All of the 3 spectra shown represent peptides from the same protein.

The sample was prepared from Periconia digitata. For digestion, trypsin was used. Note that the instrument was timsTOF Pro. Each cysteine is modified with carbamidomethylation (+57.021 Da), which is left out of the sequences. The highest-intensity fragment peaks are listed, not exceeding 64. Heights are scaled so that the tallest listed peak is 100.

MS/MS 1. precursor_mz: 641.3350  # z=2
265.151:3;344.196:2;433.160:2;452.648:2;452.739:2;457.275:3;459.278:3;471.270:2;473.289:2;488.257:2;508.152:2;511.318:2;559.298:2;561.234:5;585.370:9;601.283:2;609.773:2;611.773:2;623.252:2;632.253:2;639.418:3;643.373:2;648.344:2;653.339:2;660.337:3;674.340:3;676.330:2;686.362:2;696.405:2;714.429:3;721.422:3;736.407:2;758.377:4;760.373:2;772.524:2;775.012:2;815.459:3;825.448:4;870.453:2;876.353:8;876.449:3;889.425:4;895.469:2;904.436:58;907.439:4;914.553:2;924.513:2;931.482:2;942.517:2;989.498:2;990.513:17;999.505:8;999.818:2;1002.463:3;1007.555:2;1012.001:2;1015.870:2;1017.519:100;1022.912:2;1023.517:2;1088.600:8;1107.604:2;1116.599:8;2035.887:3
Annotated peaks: 265.151 (y2), 344.196 (internal-PVF), 433.160 (b4), 457.275 (internal-PVFL), 721.422 (y6), 904.436 (b8), 999.505 (b9-H2O), 1017.519 (b9), 1088.600 (a10), 1107.604 (y9), 1116.599 (b10)
ID: SSEEKPVFLVF
Certainty: very high, 98%
Alternatives: none

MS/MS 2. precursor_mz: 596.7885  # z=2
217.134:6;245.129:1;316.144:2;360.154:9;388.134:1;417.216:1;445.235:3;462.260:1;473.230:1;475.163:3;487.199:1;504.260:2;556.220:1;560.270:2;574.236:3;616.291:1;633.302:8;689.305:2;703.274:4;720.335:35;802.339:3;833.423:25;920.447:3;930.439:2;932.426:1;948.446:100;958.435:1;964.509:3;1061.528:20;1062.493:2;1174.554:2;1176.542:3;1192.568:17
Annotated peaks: 217.134 (a2), 245.129 (b2), 360.154 (b3), 388.134 (internal-EEE), 417.216 (y7²⁺), 473.230 (b4), 475.163 (internal-SEEE), 487.199 (internal-EEEV), 504.260 (y4), 560.270 (b5), 633.302 (y5), 689.305 (b6), 720.335 (y6), 833.423 (y7), 930.439 (y8-H2O), 948.446 (y8), 1061.528 (y9), 1192.568 (precursor)
ID: MIDLSEEEVK
Certainty: very high, 99%
Alternatives: none

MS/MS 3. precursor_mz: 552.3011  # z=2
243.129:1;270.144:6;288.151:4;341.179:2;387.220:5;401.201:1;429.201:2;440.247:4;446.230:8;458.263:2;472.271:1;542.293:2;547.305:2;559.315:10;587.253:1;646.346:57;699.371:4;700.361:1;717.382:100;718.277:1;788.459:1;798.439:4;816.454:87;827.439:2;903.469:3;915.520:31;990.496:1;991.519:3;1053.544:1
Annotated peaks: 270.144 (b3-H2O), 288.151 (b3), 387.220 (b4), 401.201 (internal-ASLE), 429.201 (y4-NH3), 440.247 (b5-H2O), 446.230 (y4), 458.263 (b5), 542.293 (y5-NH3), 559.315 (y5), 646.346 (y6), 699.371 (y7-H2O), 700.361 (y7-NH3), 717.382 (y7), 798.439 (y8-H2O), 816.454 (y8), 915.520 (y9)
ID: STVVASLEAAR
Certainty: very high, 99%
Alternatives: none

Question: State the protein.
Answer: Fructose-bisphosphate aldolase (PDIGIT_LOCUS13135, A0A9W4UQG6).

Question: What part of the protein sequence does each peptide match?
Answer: STVVASLEAAR (42-52), MIDLSEEEVK (143-152), SSEEKPVFLVF (255-265).

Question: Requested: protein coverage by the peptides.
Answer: 32 of 360 residues covered (9%).